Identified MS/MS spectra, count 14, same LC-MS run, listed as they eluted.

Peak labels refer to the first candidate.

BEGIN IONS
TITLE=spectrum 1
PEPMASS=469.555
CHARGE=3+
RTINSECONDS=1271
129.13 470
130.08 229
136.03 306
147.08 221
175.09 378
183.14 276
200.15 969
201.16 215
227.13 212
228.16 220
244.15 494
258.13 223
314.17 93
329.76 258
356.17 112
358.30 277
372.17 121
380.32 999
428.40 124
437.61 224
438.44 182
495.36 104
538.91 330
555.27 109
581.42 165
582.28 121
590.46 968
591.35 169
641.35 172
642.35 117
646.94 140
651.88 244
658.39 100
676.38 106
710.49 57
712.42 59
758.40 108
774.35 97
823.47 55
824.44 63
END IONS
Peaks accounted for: 175.09 y1, 200.15 a2, 228.16 b2, 314.17 y2-17 or b3-17, 329.76 y5^2, 380.32 y6^2, 437.61 y7^2, 495.36 y8^2, 538.91 y9^2 or b10^2, 581.42 y10-18^2, 590.46 y10^2, 641.35 y5-17, 646.94 y11^2, 658.39 y5
Peptide candidates:
1. NLCSDDTPMVRR (prob. 90%)
Species: Homo sapiens
Precursor neutral mass: 1405.643 Da

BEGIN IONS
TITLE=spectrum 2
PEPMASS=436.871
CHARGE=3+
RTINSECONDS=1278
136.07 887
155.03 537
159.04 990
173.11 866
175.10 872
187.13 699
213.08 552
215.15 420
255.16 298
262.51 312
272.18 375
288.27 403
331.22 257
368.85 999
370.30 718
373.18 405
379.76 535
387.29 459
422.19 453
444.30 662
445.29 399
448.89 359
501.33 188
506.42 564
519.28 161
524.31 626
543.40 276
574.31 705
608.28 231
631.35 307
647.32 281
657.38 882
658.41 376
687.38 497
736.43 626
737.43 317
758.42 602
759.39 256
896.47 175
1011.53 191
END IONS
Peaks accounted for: 173.11 a2, 175.10 y1, 288.27 y2, 368.85 y6^2, 370.30 y10^3 or y3-17, 387.29 y3, 448.89 y8^2, 506.42 y9^2, 524.31 y4, 736.43 y6, 737.43 y6 13C, 896.47 y8, 1011.53 y9
Peptide candidates:
1. EAPDGCPDHVLR (prob. 90%)
Species: Homo sapiens
Precursor neutral mass: 1307.591 Da

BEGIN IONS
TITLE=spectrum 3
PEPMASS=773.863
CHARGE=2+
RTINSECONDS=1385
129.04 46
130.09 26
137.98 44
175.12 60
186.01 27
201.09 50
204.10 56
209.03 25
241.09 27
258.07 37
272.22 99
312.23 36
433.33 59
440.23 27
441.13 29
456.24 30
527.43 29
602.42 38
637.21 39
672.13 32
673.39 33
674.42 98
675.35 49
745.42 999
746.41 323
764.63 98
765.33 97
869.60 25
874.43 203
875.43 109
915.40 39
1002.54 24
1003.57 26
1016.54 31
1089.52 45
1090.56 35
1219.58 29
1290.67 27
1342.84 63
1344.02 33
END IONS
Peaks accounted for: 175.12 y1, 241.09 b2-17, 258.07 b2, 272.22 y2, 312.23 b3-17, 440.23 b4-18, 441.13 b4-17, 673.39 b6, 674.42 y6, 675.35 y6 13C, 764.63 precursor-18^2, 874.43 y8, 875.43 y8 13C, 1002.54 y9, 1089.52 y10, 1090.56 y10 13C
Peptide candidates:
1. QEAESQPCTSTLPR (prob. 90%)
Species: Homo sapiens
Precursor neutral mass: 1545.711 Da

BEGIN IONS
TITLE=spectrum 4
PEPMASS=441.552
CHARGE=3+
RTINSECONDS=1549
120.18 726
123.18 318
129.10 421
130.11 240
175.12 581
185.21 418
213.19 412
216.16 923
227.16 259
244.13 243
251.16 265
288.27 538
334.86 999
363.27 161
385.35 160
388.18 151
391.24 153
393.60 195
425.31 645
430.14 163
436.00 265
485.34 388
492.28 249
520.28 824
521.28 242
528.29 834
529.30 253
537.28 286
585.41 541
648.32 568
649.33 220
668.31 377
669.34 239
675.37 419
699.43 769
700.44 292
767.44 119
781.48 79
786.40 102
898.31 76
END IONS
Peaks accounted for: 120.18 imm(F), 175.12 y1, 213.19 y3^2, 216.16 a2, 227.16 b2-17, 244.13 b2, 288.27 y2, 363.27 a3, 391.24 b3, 425.31 y3, 492.28 a4, 520.28 b4, 521.28 b4 13C, 528.29 y4, 529.30 y4 13C, 648.32 b5, 649.33 b5 13C, 675.37 y5, 786.40 y6-17, 898.31 b7
Peptide candidates:
1. SRFEQFCHLR (prob. 90%)
Species: Homo sapiens
Precursor neutral mass: 1321.634 Da

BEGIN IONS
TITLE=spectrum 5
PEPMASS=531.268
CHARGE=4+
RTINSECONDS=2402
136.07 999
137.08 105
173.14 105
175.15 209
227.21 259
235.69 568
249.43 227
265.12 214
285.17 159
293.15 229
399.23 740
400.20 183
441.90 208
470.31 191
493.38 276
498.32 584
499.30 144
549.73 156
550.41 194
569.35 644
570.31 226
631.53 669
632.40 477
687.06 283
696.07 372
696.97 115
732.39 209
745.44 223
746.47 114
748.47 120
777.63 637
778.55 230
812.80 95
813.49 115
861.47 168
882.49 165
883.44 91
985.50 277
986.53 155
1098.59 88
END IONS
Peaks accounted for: 136.07 imm(Y), 175.15 y1, 285.17 b2, 399.23 b3, 400.20 b3 13C, 441.90 y7^2, 470.31 a4, 493.38 y8^2, 498.32 b4, 499.30 b4 13C, 549.73 y9^2, 569.35 b5 or b9^2, 631.53 y10^2, 632.40 y5, 687.06 y11-18^2, 696.07 y11^2, 732.39 b6, 745.44 y6, 746.47 y6 13C, 777.63 y12^2, 812.80 y13^2, 861.47 b7, 882.49 y7, 883.44 y7 13C, 985.50 y8, 986.53 y8 13C, 1098.59 y9
Peptide candidates:
1. RQNVAYEYLCHLEEAKR (prob. 90%)
Species: Homo sapiens
Precursor neutral mass: 2121.043 Da

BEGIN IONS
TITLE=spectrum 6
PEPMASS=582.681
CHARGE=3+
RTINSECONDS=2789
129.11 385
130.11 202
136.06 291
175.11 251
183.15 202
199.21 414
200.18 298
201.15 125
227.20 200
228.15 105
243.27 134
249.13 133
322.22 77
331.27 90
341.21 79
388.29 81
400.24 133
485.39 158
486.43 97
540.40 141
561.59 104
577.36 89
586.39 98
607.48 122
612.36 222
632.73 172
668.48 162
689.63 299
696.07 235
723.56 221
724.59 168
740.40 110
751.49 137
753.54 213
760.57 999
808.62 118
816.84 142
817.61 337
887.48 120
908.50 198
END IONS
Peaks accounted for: 175.11 y1, 199.21 a2, 227.20 b2, 400.24 b8^2, 561.59 y10^2, 607.48 b6-18, 696.07 y13^2, 723.56 y6, 760.57 y14^2
Peptide candidates:
1. ILEGLVSSSHPLPLKR (prob. 90%)
Explained intensity: 34%
Species: Homo sapiens
Precursor neutral mass: 1745.021 Da

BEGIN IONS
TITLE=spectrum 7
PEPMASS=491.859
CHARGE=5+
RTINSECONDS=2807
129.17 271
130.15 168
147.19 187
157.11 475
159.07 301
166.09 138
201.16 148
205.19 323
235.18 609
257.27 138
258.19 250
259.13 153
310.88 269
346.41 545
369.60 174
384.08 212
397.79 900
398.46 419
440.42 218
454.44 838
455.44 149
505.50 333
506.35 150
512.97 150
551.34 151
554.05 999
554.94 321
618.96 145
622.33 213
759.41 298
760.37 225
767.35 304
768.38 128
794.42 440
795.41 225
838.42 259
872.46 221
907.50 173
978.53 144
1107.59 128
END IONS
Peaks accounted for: 147.19 y1, 258.19 y2-17, 310.88 b5^2, 346.41 b6^2, 397.79 b7^2, 454.44 b8^2, 505.50 y8^2, 551.34 y4, 554.05 y9^2 or b10^2, 618.96 b11^2, 622.33 y5, 759.41 y6, 794.42 b7, 795.41 b7 13C, 872.46 y7, 907.50 b8, 978.53 b9, 1107.59 b10
Peptide candidates:
1. HRLVNACLAEELPHIHAFEQK (prob. 90%)
Species: Homo sapiens
Precursor neutral mass: 2454.259 Da

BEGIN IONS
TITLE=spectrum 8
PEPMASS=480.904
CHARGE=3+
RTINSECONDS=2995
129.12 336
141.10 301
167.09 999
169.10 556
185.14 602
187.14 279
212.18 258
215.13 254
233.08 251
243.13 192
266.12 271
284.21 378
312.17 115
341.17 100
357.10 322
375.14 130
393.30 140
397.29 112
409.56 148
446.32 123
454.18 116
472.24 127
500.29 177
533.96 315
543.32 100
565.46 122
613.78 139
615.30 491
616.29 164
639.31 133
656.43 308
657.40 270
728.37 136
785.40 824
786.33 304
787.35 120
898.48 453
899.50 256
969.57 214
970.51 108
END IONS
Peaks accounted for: 129.12 y1-18, 233.08 a2, 243.13 b2-18, 266.12 y2-18, 284.21 y2, 357.10 b7^2 or b3-18, 375.14 b3, 393.30 y7^2, 397.29 y3, 454.18 b4-18, 472.24 b4, 500.29 y4, 533.96 y10^2, 543.32 b5, 615.30 y5, 616.29 y5 13C, 656.43 y12^2 or b6, 728.37 y6, 785.40 y7, 786.33 y7 13C, 898.48 y8, 899.50 y8 13C, 969.57 y9, 970.51 y9 13C
Peptide candidates:
1. EMNPALGIDCLHK (prob. 90%)
Species: Homo sapiens
Precursor neutral mass: 1439.690 Da

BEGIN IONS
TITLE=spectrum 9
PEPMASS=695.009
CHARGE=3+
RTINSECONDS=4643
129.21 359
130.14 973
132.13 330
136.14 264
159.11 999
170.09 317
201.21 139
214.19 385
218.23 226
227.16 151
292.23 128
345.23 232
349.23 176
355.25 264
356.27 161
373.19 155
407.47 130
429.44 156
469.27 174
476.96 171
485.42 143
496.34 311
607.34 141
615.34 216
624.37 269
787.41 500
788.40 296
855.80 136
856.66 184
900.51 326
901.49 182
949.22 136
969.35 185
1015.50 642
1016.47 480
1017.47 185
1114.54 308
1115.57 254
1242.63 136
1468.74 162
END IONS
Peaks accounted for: 129.21 y1-18, 130.14 y1-17, 136.14 imm(Y), 159.11 imm(W), 201.21 y2-17, 218.23 y2, 345.23 a2, 349.23 y3, 355.25 b2-18, 373.19 b2, 485.42 b7^2, 496.34 y4, 607.34 y5-17, 615.34 b4, 624.37 y5, 787.41 y6, 788.40 y6 13C, 855.80 y14^2, 900.51 y7, 901.49 y7 13C, 949.22 y15^2, 969.35 b7 or b15^2, 1015.50 y8, 1016.47 y8 13C, 1114.54 y9, 1115.57 y9 13C, 1242.63 y10, 1468.74 y12
Peptide candidates:
1. WWKNPEQVDLYQFMAK (prob. 99%)
Explained intensity: 78%
Species: Homo sapiens
Precursor neutral mass: 2082.005 Da

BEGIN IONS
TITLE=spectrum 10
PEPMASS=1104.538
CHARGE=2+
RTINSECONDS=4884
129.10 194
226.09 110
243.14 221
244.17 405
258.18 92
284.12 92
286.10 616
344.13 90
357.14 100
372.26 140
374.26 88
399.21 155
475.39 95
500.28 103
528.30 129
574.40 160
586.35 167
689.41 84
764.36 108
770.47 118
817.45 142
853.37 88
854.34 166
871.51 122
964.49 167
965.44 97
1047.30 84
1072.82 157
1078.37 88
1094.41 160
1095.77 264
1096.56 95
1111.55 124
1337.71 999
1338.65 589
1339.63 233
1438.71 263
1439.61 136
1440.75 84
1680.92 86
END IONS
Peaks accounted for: 129.10 y1-18, 226.09 y2-18, 244.17 y2, 258.18 a3, 286.10 b3, 372.26 y3, 399.21 b4, 475.39 y4, 500.28 a5, 528.30 b5, 574.40 y5, 689.41 y6, 770.47 b7, 817.45 y7, 853.37 b8-18, 854.34 b8-17, 871.51 b8, 964.49 y8, 965.44 y8 13C, 1047.30 y18^2, 1095.77 precursor-18^2, 1111.55 y9, 1337.71 y11, 1338.65 y11 13C, 1438.71 y12, 1439.61 y12 13C, 1680.92 y14
Peptide candidates:
1. DGLLENQTPEFFQDVCKPK (prob. 90%)
Species: Homo sapiens
Precursor neutral mass: 2207.061 Da

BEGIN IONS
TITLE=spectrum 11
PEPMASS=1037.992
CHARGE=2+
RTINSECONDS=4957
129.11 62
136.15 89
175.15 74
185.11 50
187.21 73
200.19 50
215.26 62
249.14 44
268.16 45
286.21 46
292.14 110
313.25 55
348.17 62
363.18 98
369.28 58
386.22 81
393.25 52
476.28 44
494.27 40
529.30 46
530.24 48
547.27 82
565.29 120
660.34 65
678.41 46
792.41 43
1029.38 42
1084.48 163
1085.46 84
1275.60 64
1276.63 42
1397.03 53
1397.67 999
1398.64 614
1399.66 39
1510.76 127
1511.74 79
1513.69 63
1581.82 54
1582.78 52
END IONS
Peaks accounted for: 136.15 imm(Y), 185.11 b2-18, 348.17 b3-18, 369.28 y3-17, 386.22 y3, 476.28 b4-18, 494.27 b4, 547.27 b5-18, 565.29 b5, 660.34 b6-18, 678.41 b6, 1084.48 y9, 1085.46 y9 13C, 1397.67 y12, 1398.64 y12 13C, 1510.76 y13, 1511.74 y13 13C, 1581.82 y14, 1582.78 y14 13C
Peptide candidates:
1. TTYQALPCLPSMYGYPNR (prob. 90%)
Species: Homo sapiens
Precursor neutral mass: 2073.969 Da

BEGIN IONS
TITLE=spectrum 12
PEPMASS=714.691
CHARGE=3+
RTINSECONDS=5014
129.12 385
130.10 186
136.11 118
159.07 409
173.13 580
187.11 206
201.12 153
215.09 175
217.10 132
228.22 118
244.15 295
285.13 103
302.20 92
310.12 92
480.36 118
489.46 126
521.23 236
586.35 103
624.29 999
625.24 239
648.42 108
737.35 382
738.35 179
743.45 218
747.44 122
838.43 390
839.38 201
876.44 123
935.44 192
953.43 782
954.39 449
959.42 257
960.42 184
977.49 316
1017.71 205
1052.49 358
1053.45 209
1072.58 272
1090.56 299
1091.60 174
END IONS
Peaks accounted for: 136.11 imm(Y), 228.22 b2, 489.46 b8^2, 521.23 y4, 586.35 b10-18^2, 624.29 y5, 625.24 y5 13C, 648.42 b5, 737.35 y6, 738.35 y6 13C, 747.44 b6, 838.43 y7, 839.38 y7 13C, 876.44 b7, 935.44 y8-18, 953.43 y8, 954.39 y8 13C, 959.42 b8-18, 960.42 b8-18 13C, 977.49 b8, 1052.49 y9, 1053.45 y9 13C, 1072.58 b9-18, 1090.56 b9, 1091.60 b9 13C
Peptide candidates:
1. VKEYQVETIVDTLCTNMR (prob. 90%)
Species: Homo sapiens
Precursor neutral mass: 2141.051 Da

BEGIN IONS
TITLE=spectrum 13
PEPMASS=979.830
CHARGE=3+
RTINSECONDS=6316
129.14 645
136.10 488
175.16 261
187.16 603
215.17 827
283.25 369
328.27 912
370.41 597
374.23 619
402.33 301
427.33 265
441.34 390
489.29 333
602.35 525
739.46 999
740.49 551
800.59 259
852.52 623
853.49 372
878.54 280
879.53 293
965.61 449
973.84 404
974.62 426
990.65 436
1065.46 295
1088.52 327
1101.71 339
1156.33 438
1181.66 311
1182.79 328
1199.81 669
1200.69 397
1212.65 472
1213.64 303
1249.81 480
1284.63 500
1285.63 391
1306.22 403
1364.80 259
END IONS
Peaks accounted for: 175.16 y1, 187.16 a2, 215.17 b2, 328.27 b3, 370.41 y6^2, 374.23 y3, 441.34 b4, 489.29 y4, 602.35 y5, 739.46 y6, 740.49 y6 13C, 852.52 y7, 853.49 y7 13C, 879.53 b8, 965.61 y8, 973.84 precursor-18^3, 1156.33 y20^2, 1181.66 y10, 1199.81 y21^2, 1284.63 y11, 1285.63 y11 13C
Peptide candidates:
1. TLLIVSHDQGFLDDVCTDIIHLDAQR (prob. 90%)
Species: Homo sapiens
Precursor neutral mass: 2936.468 Da

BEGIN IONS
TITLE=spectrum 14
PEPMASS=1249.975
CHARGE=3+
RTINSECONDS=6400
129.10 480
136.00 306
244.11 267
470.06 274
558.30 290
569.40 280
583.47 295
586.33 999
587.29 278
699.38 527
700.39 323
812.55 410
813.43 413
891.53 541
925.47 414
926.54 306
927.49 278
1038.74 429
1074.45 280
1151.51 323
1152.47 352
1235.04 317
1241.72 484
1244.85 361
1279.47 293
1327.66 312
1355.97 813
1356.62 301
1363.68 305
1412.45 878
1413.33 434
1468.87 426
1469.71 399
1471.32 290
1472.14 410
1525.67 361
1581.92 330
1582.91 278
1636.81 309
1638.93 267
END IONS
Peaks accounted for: 136.00 imm(Y), 558.30 a5, 569.40 b5-17, 586.33 b5, 587.29 b5 13C, 699.38 b6, 812.55 b7, 891.53 y8, 925.47 b8, 926.54 b8 13C, 1038.74 b9, 1151.51 y10, 1241.72 y21^2 or b21^2, 1355.97 y23^2, 1363.68 b23-18^2, 1412.45 y24^2, 1468.87 y25^2, 1525.67 y26^2, 1581.92 y27^2
Peptide candidates:
1. TKDQILLLIDIEQSYINTNHEDFIGFANAQQR (prob. 90%)
Explained intensity: 56%
Species: Homo sapiens
Precursor neutral mass: 3746.903 Da

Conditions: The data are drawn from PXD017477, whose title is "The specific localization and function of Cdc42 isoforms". Source species: Homo sapiens. The sample: strain: HEK; material: cell lysate; extract: GFP-Trap immunoprecipitation, on-bead trypsin/LysC digest; time: 2 days after transfection. Peptides were produced with trypsin as the protease. Which instrument and fragmentation? Orbitrap Fusion and HCD. Low-resolution MS/MS; allow 0.5 m/z on fragment masses.